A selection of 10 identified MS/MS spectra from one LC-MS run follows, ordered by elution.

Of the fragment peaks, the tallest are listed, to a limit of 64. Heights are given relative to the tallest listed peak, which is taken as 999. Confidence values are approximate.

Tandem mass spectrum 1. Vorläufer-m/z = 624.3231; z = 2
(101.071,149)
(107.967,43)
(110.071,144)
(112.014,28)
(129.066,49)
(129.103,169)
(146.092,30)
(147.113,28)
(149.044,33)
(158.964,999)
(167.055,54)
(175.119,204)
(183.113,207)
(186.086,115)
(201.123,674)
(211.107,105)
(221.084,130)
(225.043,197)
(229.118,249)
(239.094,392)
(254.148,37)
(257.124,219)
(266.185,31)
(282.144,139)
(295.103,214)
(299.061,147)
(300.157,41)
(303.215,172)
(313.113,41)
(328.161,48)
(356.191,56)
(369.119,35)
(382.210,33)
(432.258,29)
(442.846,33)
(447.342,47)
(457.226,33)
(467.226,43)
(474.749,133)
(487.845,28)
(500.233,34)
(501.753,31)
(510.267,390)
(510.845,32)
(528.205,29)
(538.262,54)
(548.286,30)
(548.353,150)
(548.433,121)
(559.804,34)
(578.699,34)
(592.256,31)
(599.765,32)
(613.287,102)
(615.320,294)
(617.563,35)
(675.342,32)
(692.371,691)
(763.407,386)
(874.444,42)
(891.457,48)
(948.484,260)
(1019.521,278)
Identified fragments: 101.071: immonium Q, 129.066: internal AG, 175.119: y_1, 186.086: internal GQ, 201.123: a_2, 211.107: b_2-18, 229.118: b_2, 257.124: internal AGQ, 282.144: b_3-18, 300.157: b_3, 303.215: y_2, 328.161: internal AGQA, 356.191: internal VAGQ, 382.210: y_6^2+, 432.258: y_3, 467.226: b_5-18, 474.749: y_8^2+, 501.753: y_9-17^2+, 510.267: y_9^2+, 538.262: b_6-18, 559.804: y_10^2+, 615.320: p-18^2+, 675.342: y_5-17, 692.371: y_5, 763.407: y_6, 874.444: y_7-17, 891.457: y_7, 948.484: y_8, 1019.521: y_9
Likeliest peptide: EVAGQAPYEKR - almost certain, 99%
Molecular formula: C54H86N16O18

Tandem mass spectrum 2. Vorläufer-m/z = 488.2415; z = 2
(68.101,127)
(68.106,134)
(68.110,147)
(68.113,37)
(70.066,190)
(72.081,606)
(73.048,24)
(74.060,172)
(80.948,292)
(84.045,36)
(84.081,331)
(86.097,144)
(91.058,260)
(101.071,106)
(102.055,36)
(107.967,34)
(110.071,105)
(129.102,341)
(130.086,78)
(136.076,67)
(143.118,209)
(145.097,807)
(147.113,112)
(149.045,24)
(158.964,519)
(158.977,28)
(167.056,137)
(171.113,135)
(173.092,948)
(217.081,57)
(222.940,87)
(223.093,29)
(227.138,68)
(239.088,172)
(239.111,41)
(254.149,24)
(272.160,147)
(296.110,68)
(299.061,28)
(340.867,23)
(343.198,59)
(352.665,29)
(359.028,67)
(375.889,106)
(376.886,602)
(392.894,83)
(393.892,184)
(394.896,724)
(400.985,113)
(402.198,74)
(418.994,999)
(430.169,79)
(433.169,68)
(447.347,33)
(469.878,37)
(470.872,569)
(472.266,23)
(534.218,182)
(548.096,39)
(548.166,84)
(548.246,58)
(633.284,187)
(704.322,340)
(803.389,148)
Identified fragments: 72.081: immonium V, 74.060: a_1, 84.081: immonium K-17, 110.071: immonium H, 129.102: y_1-18, 130.086: y_1-17, 145.097: a_2, 147.113: y_1, 173.092: b_2, 254.149: b_3-18, 272.160: b_3, 296.110: y_2, 343.198: b_4, 352.665: y_6^2+, 402.198: y_7^2+, 433.169: y_3, 534.218: y_4, 633.284: y_5, 704.322: y_6, 803.389: y_7
Likeliest peptide: TAVAVTHC[+45.9877]K - highly likely, 90%

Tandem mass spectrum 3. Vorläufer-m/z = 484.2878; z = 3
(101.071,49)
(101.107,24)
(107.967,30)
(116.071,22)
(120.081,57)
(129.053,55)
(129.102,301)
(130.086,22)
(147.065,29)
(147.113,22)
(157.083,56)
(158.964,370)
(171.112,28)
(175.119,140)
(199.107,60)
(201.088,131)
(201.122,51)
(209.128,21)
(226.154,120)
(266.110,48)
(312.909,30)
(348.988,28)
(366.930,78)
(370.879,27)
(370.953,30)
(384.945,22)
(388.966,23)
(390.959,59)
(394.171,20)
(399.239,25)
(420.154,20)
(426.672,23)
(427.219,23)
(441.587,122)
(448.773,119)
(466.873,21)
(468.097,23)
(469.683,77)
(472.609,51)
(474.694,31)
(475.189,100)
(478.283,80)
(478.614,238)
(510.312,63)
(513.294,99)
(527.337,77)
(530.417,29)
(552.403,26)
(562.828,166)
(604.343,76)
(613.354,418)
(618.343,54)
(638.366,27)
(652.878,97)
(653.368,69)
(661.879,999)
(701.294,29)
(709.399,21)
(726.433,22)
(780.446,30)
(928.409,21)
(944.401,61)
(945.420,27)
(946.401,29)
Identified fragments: 101.071: immonium Q, 101.107: a_1, 171.112: internal VA, 175.119: y_1, 199.107: internal PT, 201.122: internal TV, 209.128: b_2-17, 226.154: b_2, 399.239: y_7^2+, 427.219: internal PTVE, 441.587: y_12^3+, 448.773: y_8^2+, 478.283: p-18^3+, 478.614: p-17^3+, 510.312: y_4-17, 513.294: y_9^2+, 527.337: y_4, 562.828: y_10^2+, 604.343: y_11-18^2+, 613.354: y_11^2+, 638.366: y_5-17, 652.878: y_12-18^2+, 653.368: y_12-17^2+, 661.879: y_12^2+, 726.433: y_6, 780.446: y_7-17
Likeliest peptide: KPTVEVAAQPVRR - almost certain, 99%
Molecular formula: C63H111N21O18

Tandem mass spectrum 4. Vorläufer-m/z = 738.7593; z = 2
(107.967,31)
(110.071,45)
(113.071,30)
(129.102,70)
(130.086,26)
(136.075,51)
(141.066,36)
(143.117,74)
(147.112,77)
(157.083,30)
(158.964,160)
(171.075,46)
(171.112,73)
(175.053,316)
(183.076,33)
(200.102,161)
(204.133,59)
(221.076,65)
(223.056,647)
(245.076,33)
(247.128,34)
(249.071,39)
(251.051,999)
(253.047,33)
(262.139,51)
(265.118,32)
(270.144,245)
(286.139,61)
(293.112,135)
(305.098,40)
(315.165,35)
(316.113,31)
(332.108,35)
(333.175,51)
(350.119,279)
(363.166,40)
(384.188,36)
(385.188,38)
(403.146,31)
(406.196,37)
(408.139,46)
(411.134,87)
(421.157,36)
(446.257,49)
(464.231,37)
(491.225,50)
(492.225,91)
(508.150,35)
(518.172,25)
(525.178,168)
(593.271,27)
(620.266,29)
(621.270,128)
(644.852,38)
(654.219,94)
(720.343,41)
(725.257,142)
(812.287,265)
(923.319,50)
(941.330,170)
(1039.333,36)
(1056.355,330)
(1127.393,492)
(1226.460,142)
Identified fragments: 129.102: y_1-18, 130.086: y_1-17, 143.117: internal VA-28, 147.112: y_1, 171.112: internal VA, 221.076: internal C[+45.9877]V-28, 223.056: a_2, 245.076: internal DE, 249.071: internal C[+45.9877]V, 251.051: b_2, 262.139: y_2, 286.139: internal VAD, 316.113: internal ADE, 332.108: b_3-18, 350.119: b_3, 403.146: b_4-18, 411.134: y_3, 421.157: b_4, 508.150: y_4-17, 518.172: b_5-18, 525.178: y_4, 654.219: y_5, 725.257: y_6, 812.287: y_7, 923.319: y_8-18, 941.330: y_8, 1039.333: y_9-17, 1056.355: y_9, 1127.393: y_10, 1226.460: y_11
Likeliest peptide: TC[+45.9877]VADESAENC[+45.9877]DK - highly likely, 90%
Source protein: Albumin (ALB, P02768)
Protein positions: 76-88

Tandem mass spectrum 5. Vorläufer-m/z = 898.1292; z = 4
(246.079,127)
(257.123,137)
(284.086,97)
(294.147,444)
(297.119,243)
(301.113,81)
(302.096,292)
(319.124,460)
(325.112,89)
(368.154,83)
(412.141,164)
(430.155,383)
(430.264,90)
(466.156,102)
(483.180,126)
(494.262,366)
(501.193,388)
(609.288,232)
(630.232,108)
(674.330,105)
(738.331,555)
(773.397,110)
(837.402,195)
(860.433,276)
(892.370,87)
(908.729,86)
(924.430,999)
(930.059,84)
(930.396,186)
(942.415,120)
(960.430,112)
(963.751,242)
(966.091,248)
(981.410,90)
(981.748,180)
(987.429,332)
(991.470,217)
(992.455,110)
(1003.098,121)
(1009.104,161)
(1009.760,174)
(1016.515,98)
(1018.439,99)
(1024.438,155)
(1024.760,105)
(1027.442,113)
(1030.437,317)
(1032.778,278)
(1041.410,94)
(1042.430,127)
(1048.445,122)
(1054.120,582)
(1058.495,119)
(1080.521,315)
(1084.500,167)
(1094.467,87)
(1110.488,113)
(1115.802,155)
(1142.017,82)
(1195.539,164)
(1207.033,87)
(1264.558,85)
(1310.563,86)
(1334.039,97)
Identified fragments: 257.123: internal GQA, 284.086: b_3-18, 294.147: y_2, 302.096: b_3, 412.141: b_4-18, 430.155: b_4, 430.264: y_4-64, 483.180: b_5-18, 494.262: y_4, 501.193: b_5, 609.288: y_5, 630.232: b_6, 674.330: y_6-64, 738.331: y_6, 773.397: y_7-64, 837.402: y_7, 860.433: y_8-64, 924.430: y_8, 930.059: y_25^3+, 930.396: y_25^3+ isotope, 963.751: y_26^3+, 987.429: y_27^3+, 991.470: y_18^2+, 1016.515: y_10-64, 1030.437: y_28^3+, 1054.120: y_29^3+, 1080.521: y_10, 1084.500: y_20^2+, 1115.802: y_31^3+, 1142.017: y_21^2+, 1195.539: y_11, 1310.563: y_12
Likeliest peptide: DEGQAEATNM[Oxidation]DEDADGKKEQTDDGVSVEDTVM[Oxidation]K - almost certain, 99%
Molecular formula: C140H225N39O67S2

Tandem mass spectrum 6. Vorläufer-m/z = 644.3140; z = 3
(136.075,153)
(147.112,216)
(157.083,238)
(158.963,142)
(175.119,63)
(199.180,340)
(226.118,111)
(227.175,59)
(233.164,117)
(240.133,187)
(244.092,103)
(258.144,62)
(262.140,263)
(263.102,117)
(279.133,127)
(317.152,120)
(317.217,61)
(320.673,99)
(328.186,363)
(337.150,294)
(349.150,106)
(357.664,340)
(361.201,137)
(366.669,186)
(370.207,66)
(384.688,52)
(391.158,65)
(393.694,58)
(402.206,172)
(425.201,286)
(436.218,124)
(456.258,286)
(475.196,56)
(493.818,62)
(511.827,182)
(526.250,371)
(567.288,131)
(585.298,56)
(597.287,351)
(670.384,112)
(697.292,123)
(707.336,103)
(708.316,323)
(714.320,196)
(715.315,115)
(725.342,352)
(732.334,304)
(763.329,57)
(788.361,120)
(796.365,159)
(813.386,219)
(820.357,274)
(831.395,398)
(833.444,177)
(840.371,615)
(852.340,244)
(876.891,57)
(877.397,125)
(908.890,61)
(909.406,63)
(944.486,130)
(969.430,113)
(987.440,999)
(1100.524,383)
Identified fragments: 136.075: immonium Y, 147.112: y_1, 240.133: b_2-18, 244.092: internal DQ, 258.144: b_2, 262.140: y_2, 263.102: internal FD, 357.664: b_6-18^2+, 366.669: b_6^2+, 391.158: internal FDQ, 425.201: y_3, 456.258: internal KVNN, 475.196: internal VNNM[Oxidation], 526.250: y_4, 567.288: b_5-18, 585.298: b_5, 597.287: y_5, 707.336: y_6-18, 708.316: y_6-17, 714.320: b_6-18, 725.342: y_6, 732.334: b_6, 813.386: b_7-18, 831.395: b_7, 840.371: y_7, 944.486: b_8, 969.430: y_8-18, 987.440: y_8, 1100.524: y_9
Likeliest peptide: EKVNNM[Oxidation]VLFDQATYDK - almost certain, 99%
Molecular formula: C84H131N21O29S

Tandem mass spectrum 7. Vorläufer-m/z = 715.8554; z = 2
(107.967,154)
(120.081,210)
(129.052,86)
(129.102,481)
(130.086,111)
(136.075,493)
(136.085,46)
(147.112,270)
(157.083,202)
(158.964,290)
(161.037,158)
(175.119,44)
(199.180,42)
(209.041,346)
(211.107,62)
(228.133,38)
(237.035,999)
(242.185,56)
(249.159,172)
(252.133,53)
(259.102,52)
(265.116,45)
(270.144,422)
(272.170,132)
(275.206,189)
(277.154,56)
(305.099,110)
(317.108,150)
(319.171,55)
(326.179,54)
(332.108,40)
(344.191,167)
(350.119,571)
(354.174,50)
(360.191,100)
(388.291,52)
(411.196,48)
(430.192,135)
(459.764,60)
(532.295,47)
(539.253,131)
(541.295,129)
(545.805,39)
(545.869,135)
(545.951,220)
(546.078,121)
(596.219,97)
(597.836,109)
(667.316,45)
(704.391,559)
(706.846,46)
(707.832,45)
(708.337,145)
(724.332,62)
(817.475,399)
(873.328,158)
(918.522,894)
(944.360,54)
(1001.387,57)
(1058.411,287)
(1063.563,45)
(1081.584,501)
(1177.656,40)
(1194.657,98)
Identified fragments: 129.102: y_1-18, 130.086: y_1-17, 136.075: immonium Y, 147.112: y_1, 209.041: a_2, 237.035: b_2, 242.185: internal IK, 249.159: internal LY-28, 265.116: internal YT, 275.206: y_2, 277.154: internal LY, 317.108: internal SND, 332.108: b_3-18, 350.119: b_3, 388.291: y_3, 430.192: internal ISND, 459.764: y_8^2+, 532.295: y_9-18^2+, 541.295: y_9^2+, 596.219: b_5-18, 597.836: y_10^2+, 704.391: y_6, 706.846: p-18^2+, 817.475: y_7, 918.522: y_8, 1081.584: y_9, 1194.657: y_10
Likeliest peptide: SC[+45.9877]LYTISNDIKK - highly likely, 90%
Source protein: Large ribosomal subunit protein bL20c (rpl20, P56794)
Protein positions: 106-117

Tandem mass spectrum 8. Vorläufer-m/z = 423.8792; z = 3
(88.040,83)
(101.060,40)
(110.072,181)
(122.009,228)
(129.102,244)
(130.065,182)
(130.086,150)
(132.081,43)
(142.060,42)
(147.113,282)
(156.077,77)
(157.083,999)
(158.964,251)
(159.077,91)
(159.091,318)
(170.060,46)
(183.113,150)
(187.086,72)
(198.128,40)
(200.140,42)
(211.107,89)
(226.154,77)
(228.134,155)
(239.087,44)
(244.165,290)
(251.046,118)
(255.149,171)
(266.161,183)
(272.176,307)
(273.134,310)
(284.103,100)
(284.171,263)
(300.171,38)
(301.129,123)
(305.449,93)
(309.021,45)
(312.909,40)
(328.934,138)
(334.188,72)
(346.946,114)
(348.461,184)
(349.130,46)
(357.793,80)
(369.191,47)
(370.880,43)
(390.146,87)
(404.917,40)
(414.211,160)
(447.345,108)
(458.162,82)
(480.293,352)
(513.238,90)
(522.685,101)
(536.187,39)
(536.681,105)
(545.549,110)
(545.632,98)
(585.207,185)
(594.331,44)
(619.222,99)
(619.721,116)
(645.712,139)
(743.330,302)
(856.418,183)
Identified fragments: 110.072: immonium H, 129.102: y_1-18, 130.086: y_1-17, 147.113: y_1, 159.091: immonium W, 200.140: a_2, 211.107: b_2-17, 228.134: b_2, 266.161: y_2-18, 284.171: y_2, 334.188: internal PVH, 414.211: b_3, 480.293: y_4, 513.238: y_8-17^2+, 594.331: y_5, 743.330: y_6, 856.418: y_7
Likeliest peptide: INWIC[+45.9877]NPVHK - highly likely, 90%

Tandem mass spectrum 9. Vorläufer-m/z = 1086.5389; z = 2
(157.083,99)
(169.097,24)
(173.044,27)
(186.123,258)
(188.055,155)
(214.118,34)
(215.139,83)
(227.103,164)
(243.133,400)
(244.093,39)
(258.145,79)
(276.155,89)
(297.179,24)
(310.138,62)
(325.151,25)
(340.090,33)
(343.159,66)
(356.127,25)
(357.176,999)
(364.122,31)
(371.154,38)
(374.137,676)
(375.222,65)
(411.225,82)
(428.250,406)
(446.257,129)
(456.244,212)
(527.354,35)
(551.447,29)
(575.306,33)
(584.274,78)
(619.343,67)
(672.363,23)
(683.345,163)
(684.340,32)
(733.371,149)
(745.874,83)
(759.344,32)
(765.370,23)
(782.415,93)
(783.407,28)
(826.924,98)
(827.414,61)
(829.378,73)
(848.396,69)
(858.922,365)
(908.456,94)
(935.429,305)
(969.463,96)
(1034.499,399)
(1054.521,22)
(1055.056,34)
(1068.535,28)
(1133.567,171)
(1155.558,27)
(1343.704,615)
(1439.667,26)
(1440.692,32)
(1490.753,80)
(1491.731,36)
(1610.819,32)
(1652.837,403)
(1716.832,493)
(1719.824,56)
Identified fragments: 186.123: internal NV-28, 214.118: internal NV, 215.139: a_2, 227.103: internal PE, 243.133: b_2, 244.093: internal EN, 258.145: y_2-18, 276.155: y_2, 325.151: internal ENV-18, 343.159: internal ENV, 356.127: internal PEM[Oxidation]-18, 357.176: b_3, 374.137: internal PEM[Oxidation], 375.222: y_3, 428.250: y_4-18, 446.257: y_4, 456.244: b_4, 575.306: y_5, 584.274: internal PEM[Oxidation]PL, 683.345: internal PEM[Oxidation]PLV, 733.371: y_7, 745.874: y_14^2+, 826.924: y_16-64^2+, 829.378: b_7, 848.396: y_8, 858.922: y_16^2+, 908.456: y_17^2+, 935.429: y_9, 1034.499: y_10, 1133.567: y_11, 1343.704: y_13, 1652.837: y_16-64, 1716.832: y_16
Likeliest peptide: IENVPEM[Oxidation]PLVVSDSAEAVEK - almost certain, 99%
Molecular formula: C93H154N22O35S

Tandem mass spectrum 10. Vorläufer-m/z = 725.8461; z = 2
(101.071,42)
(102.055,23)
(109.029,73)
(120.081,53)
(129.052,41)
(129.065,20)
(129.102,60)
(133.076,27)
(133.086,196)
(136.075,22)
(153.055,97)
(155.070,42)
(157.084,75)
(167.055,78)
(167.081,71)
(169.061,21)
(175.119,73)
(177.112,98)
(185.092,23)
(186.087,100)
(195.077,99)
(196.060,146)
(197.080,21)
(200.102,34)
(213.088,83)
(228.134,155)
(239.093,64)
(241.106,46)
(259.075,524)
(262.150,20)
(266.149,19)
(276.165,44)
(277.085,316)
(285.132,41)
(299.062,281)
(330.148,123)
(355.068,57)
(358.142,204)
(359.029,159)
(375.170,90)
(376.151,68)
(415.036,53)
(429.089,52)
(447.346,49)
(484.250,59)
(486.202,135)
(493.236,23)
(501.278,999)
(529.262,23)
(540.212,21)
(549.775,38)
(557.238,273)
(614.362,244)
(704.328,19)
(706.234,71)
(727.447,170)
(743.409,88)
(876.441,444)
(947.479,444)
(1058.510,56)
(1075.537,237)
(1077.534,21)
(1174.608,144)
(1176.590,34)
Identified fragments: 101.071: immonium Q, 102.055: a_1, 129.065: internal GA, 175.119: y_1, 200.102: internal QA, 213.088: b_2-64, 228.134: internal VQ, 259.075: b_2-18, 276.165: y_2, 277.085: b_2, 358.142: b_3-18, 375.170: internal M[+15.9949]VQ, 376.151: b_3, 484.250: y_5-17, 486.202: b_4-18, 501.278: y_5, 529.262: y_10-18^2+, 557.238: b_5-18, 614.362: y_6, 706.234: b_6-18, 727.447: y_7, 876.441: y_8, 947.479: y_9, 1058.510: y_10-17, 1075.537: y_10, 1174.608: y_11
Likeliest peptide: EM[+15.9949]VQAC[+45.9877]LLPGATR - highly likely, 90%
Source protein: Small ribosomal subunit protein uS14c (rps14, P56804)
Protein positions: 85-97

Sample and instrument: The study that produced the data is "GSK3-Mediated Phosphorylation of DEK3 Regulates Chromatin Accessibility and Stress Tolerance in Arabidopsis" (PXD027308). Sample organism: Arabidopsis thaliana. Recorded for this sample: material: seedling nuclei; time: 10 days old; genotype: DEK3-GFP wild type; treatment: GFP immunoprecipitation; extract: anti-GFP pull-down of cross-linked nuclear extract. Proteins were cut into peptides with trypsin. Mass spectrometer: Q Exactive. Fragmentation method: HCD.